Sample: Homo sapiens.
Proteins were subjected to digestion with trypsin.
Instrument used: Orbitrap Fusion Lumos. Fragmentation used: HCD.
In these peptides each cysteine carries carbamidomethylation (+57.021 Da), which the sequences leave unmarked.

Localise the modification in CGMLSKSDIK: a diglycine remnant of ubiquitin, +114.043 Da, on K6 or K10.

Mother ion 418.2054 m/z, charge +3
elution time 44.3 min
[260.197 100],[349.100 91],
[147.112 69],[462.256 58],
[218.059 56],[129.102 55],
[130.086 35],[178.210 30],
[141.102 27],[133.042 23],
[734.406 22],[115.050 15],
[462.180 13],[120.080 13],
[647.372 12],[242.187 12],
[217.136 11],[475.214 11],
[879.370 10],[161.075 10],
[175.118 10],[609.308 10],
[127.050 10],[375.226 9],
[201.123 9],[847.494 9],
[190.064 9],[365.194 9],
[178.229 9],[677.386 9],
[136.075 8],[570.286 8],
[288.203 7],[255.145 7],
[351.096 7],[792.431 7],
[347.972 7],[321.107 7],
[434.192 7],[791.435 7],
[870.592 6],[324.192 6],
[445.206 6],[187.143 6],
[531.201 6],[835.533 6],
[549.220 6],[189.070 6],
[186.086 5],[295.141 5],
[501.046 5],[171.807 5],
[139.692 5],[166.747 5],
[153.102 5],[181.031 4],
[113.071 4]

K6 carries the modification: CGMLSK[GG]SDIK. Modification at K6 explains y1 at 147.112, y2 at 260.197 and y4 at 462.256; modification at K10 does not.

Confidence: confident
Ions assigned:
- 129.102: y1-H2O
- 130.086: y1-NH3
- 133.042: a1
- 147.112: y1
- 161.075: internal-GM-CO
- 189.070: internal-GM
- 190.064: a2
- 201.123: internal-LS
- 218.059: b2
- 242.187: y2-H2O
- 260.197: y2
- 321.107: a3
- 349.100: b3
- 375.226: y3
- 434.192: a4
- 445.206: internal-K[GG]SD
- 462.180: b4
- 462.256: y4
- 531.201: b5-H2O
- 549.220: b5
- 791.435: y6